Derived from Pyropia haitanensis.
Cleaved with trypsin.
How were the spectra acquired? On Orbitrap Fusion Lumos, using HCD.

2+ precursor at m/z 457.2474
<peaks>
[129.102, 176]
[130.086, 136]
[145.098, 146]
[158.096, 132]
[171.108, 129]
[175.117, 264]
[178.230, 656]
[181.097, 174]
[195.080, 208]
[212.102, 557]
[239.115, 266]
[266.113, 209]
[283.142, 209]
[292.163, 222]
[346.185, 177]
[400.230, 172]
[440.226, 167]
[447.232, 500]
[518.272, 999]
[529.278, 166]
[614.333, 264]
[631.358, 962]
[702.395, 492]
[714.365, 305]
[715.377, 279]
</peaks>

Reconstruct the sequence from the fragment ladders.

In neutral form, the 2+ precursor at m/z 457.2474 has a mass of 912.480 Da.

Beginning at water plus a proton (19.018), read the y ions from the C-terminus:
y1 175.117: +156.099 = R
y(n) 346.185: +171.068 = a gap (could be G + N, in either order)
y(n) 447.232: +101.047 = T
y(n) 518.272: +71.040 = A
y(n) 631.358: +113.086 = L/I
y(n) 702.395: +71.037 = A
Step from the final y ion to the whole peptide (MH+): 211.09 = a gap (could be N + P, in either order)

b series, N-terminal end first, starting from the mass of a proton (1.007):
b2 212.102: +211.095 = a gap (could be N + P, in either order)
b3 283.142: +71.040 = A

Putting the steps together: {211.095}ALAT{171.068}R. This is not a full sequence. Mass does not tell L from I, so L stands for either.

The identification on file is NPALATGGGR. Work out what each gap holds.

211.095 = NP (calculated 211.096)
171.068 = GGG (calculated 171.064)
Its calculated mass is 912.478 Da, and the precursor gives 912.480.

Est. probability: 99%
Interpreted peaks: 158.10 -> y1-NH3; 175.12 -> y1; 195.08 -> b2-NH3; 212.10 -> b2; 266.11 -> b3-NH3; 283.14 -> b3; 346.19 -> y4; 400.23 -> y9++; 447.23 -> y5; 518.27 -> y6; 614.33 -> y7-NH3; 631.36 -> y7; 702.40 -> y8